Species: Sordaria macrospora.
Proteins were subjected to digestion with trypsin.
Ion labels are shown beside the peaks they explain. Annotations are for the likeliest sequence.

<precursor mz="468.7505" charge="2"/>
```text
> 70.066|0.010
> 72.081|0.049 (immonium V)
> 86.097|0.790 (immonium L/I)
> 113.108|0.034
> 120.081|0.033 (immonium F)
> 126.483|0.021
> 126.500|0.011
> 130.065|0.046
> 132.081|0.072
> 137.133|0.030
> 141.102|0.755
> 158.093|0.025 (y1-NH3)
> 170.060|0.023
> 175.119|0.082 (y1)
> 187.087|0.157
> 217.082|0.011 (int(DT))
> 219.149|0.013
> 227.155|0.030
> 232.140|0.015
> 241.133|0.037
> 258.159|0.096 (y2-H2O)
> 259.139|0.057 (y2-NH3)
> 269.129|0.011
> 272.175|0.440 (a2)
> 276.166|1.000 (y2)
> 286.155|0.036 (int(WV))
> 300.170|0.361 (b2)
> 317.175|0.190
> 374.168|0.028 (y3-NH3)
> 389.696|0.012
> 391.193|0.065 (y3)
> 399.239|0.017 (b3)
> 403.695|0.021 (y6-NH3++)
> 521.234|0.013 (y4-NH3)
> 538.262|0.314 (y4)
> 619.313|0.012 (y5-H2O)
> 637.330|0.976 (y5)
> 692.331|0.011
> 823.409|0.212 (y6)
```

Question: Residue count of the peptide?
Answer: Its length is 7 residues.

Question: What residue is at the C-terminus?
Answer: Arginine [R].

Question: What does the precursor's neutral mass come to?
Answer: In daltons, 935.486, from (m/z − 1.00728) × 2.

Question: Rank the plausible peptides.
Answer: IWVFDTR [near certain, 99%]

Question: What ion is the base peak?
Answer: m/z 276.166 is due to y2, that is, the last 2 residues (TR), charge 1+.